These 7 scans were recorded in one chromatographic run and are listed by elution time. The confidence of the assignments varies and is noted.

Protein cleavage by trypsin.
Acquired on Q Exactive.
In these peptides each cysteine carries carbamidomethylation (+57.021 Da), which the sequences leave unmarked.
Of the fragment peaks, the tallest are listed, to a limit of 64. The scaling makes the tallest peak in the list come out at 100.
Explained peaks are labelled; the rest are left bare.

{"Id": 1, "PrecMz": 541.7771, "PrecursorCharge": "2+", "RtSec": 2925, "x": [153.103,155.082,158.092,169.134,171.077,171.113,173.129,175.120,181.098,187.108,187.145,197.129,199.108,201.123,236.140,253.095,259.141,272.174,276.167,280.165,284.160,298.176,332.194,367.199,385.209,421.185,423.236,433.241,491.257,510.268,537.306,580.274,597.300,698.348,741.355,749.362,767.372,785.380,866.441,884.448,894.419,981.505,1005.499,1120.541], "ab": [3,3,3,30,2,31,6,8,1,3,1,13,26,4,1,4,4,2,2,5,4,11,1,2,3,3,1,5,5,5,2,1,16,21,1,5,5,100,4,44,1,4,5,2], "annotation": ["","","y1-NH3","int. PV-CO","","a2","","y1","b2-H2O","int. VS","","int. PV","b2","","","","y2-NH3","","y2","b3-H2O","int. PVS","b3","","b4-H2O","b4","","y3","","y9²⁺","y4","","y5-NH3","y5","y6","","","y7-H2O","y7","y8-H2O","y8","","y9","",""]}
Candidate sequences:
#1 TPVSTSSFTR (prob. 99%)
PTMs: none
Share of listed intensity explained: 87%
Measured neutral mass: 1081.540 Da

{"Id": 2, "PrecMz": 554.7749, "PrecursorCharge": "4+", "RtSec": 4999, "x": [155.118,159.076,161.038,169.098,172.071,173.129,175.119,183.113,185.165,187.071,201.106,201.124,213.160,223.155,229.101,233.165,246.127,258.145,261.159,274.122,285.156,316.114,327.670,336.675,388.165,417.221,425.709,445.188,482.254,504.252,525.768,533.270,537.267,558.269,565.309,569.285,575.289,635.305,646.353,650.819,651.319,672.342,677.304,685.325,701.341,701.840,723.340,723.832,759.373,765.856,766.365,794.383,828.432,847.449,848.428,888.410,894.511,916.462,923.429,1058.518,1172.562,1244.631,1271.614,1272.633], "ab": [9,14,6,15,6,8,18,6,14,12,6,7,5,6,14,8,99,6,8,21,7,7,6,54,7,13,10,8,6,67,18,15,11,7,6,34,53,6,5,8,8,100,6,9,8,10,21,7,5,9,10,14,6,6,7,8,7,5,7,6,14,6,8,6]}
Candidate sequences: unknown
Measured neutral mass: 2215.070 Da

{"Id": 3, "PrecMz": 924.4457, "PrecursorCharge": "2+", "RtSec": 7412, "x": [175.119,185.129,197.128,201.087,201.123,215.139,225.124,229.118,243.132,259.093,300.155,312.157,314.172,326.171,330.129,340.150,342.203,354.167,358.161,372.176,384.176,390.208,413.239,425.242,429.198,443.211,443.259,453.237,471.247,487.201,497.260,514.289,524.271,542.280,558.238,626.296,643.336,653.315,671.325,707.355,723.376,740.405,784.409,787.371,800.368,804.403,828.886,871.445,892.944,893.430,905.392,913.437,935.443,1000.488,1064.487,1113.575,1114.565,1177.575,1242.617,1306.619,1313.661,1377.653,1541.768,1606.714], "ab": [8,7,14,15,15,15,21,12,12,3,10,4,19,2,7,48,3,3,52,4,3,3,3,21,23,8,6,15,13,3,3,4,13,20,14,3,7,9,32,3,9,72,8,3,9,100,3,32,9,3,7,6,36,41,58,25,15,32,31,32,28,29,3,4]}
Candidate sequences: unidentified
Measured neutral mass: 1846.877 Da

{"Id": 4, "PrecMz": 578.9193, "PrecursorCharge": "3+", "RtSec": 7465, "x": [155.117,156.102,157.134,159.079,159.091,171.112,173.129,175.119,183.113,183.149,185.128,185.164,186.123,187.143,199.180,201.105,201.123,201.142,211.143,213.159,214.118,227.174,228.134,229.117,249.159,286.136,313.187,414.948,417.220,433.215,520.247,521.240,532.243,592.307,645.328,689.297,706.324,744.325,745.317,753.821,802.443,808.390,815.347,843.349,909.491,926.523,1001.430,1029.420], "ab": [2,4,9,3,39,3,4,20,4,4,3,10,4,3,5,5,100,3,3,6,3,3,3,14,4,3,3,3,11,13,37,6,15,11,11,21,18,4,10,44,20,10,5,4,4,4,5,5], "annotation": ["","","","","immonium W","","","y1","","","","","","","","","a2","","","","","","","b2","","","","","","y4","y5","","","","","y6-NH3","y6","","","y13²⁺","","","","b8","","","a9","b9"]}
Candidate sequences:
#1 DIESTGFAWWSGNSR + a sodium ion in place of a proton (+21.982 Da) (site open) (prob. 40%)
Measured neutral mass: 1733.736 Da

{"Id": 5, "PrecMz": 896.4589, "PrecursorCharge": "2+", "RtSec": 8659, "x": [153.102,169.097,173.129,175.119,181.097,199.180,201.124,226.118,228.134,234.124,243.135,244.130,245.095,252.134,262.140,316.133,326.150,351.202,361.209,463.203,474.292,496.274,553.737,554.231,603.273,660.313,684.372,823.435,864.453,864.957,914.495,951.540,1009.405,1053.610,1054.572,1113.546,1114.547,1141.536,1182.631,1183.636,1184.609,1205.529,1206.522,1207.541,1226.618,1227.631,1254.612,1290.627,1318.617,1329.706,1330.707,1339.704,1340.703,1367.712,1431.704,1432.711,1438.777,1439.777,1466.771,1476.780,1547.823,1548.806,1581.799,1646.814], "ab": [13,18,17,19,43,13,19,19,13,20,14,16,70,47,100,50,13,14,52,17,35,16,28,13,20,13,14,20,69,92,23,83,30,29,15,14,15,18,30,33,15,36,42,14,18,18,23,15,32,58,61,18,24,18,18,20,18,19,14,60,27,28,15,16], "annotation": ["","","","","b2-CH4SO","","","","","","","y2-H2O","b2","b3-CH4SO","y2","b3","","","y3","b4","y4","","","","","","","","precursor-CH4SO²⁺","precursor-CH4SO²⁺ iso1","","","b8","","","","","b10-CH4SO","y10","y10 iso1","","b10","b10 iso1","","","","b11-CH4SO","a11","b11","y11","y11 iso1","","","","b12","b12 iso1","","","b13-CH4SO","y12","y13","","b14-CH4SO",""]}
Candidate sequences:
#1 M[Oxidation]PAFFETFPVILVDK and a sodium ion in place of a proton (+21.982 Da), position not fixed by the fragments (prob. 85%)
Measured neutral mass: 1790.903 Da

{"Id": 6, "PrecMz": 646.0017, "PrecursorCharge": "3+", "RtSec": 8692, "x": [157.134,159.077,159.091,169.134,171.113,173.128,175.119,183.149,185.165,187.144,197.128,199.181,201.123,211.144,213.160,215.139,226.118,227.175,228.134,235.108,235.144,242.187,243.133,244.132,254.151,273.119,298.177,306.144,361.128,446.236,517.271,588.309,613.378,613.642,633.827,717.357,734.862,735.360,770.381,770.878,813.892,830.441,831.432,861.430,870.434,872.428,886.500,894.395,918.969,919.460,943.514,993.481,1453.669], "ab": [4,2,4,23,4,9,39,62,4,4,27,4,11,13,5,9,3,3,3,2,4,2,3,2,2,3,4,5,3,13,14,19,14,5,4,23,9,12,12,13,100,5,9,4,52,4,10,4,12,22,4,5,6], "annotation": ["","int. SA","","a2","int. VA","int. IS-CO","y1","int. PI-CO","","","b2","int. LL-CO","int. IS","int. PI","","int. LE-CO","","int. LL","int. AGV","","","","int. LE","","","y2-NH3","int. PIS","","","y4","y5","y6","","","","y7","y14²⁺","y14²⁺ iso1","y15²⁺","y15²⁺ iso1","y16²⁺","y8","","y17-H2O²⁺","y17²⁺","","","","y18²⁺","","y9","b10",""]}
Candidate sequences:
#1 VPISASDVAMLLEAAGVDR with a sodium ion in place of a proton (+21.982 Da) (unlocalised) (prob. 90%)
Measured neutral mass: 1934.983 Da

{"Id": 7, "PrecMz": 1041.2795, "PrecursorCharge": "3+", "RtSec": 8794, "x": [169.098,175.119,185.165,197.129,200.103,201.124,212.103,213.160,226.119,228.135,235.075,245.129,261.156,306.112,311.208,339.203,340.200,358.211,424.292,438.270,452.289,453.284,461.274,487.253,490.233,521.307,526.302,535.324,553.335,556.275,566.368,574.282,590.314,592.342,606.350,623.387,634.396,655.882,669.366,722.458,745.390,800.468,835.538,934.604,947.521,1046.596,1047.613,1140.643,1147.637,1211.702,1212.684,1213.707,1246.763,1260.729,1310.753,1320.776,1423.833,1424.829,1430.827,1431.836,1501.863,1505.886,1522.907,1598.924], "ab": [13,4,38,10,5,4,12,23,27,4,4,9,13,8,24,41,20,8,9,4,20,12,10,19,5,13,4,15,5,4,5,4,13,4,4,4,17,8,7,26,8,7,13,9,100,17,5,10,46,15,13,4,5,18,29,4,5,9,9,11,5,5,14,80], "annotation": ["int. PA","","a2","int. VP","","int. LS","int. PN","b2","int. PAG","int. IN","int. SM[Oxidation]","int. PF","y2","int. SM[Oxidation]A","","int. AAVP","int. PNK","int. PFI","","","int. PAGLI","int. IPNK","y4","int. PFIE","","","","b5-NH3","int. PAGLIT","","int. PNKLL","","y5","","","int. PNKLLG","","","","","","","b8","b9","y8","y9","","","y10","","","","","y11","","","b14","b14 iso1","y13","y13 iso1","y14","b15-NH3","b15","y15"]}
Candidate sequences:
#1 VIPNKLLGVLSM[Oxidation]AAVPAGLITVPFIESINK at M+1 (prob. 90%)
PTMs: oxidation on M12
Share of listed intensity explained: 74%
Measured neutral mass: 3120.817 Da (M+1 peak)